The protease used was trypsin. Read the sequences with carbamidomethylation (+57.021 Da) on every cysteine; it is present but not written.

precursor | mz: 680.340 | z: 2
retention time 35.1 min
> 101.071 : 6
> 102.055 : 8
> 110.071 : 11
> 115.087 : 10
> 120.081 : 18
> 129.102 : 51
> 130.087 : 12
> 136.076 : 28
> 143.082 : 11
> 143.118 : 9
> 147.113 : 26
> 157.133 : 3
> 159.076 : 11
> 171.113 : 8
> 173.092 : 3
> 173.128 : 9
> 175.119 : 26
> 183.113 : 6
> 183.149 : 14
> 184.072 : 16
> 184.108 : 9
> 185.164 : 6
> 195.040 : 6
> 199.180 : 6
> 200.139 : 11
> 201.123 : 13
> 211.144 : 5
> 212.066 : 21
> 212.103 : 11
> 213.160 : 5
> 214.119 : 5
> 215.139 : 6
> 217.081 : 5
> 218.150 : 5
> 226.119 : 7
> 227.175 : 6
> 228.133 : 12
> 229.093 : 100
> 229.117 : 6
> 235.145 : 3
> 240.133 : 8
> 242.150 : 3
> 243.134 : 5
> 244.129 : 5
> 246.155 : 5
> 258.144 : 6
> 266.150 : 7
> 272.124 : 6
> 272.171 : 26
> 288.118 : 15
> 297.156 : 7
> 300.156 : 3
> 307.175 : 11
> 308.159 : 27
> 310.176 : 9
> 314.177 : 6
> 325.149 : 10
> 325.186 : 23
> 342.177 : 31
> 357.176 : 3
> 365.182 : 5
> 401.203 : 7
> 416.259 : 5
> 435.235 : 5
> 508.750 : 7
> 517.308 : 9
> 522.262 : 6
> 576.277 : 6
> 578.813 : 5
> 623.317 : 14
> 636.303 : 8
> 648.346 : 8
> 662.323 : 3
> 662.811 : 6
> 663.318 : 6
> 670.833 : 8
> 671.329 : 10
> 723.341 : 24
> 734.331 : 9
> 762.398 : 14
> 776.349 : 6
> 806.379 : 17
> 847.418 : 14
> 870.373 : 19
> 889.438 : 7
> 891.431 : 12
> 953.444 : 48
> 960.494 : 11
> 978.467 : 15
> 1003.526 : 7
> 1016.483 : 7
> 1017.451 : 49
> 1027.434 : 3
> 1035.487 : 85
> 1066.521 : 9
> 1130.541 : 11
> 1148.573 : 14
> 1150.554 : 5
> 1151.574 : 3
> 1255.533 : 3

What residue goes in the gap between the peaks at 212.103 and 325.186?
The separation is 113.083, consistent with leucine or isoleucine (L/I) at residue mass 113.084.

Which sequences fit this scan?
NPIGSENMTGLAR
Estimated confidence: 0.99
Runners-up: none

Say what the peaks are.
102.06 = imm(E), 175.12 = y1, 184.11 = a2, 212.10 = b2, 240.13 = internal-IGS-H2O, 242.15 = internal-GLA, 246.16 = y2, 258.14 = internal-IGS, 307.18 = b3-H2O, 308.16 = b3-NH3, 325.19 = b3, 365.18 = b4-NH3, 416.26 = y4, 517.31 = y5, 623.32 = y12²⁺, 648.35 = y6, 671.33 = precursor-H2O²⁺, 762.40 = y7, 891.43 = y8, 978.47 = y9, 1035.49 = y10, 1148.57 = y11
Likely interfering peptide: NNIFM(ox)SNSYPR (2+), giving 229.09 = b2, 272.17 = y2, 342.18 = b3, 435.24 = y3, 723.34 = y6, 870.37 = y7, 1017.45 = y8